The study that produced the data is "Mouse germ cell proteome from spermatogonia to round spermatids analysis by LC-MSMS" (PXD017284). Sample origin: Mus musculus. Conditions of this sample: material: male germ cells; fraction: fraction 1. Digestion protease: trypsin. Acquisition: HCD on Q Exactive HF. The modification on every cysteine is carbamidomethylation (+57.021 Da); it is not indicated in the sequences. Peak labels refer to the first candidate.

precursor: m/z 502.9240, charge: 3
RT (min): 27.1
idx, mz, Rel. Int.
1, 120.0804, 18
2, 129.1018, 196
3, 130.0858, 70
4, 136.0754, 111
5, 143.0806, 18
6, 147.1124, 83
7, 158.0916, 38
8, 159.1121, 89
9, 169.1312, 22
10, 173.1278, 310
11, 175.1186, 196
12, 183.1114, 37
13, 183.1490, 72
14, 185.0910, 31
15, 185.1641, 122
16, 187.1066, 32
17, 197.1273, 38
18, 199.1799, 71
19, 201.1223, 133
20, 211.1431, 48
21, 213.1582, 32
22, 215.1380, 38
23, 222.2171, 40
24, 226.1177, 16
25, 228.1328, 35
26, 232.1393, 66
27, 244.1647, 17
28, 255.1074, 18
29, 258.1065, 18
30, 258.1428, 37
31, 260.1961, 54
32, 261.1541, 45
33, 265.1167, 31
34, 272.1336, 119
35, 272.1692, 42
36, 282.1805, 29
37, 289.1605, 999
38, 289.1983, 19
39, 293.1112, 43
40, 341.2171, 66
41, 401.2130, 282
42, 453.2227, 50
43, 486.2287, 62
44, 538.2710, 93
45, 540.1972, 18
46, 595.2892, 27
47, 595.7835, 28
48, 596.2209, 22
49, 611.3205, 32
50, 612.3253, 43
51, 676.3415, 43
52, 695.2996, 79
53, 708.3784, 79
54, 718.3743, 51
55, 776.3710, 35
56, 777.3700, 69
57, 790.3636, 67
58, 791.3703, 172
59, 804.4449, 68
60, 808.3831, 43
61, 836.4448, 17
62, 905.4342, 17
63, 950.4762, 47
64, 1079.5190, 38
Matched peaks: 175.1186 is y1; 401.2130 is y3; 538.2710 is y4; 708.3784 is y6; 950.4762 is y8; 1079.5190 is y9; 201.1223 is b2; 158.0916 is y1-17; 595.2892 is y10-18^2; 595.7835 is y10-17^2; 183.1114 is b2-18; 282.1805 is b3-18; 173.1278 is a2
Possible sequences:
#1 LSVQENQGLHPER, very high, 99%
Modifications: none
Calculated mass: 1505.7587 Da
Mass error: -5.6 ppm
Share of listed intensity explained: 27%
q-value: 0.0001
Organism: Mus musculus
Observed mass: 1505.750 Da
Residues whose order the peaks leave open: L1-S2, V3-Q4, N6-Q7, G8-L9, P11-E12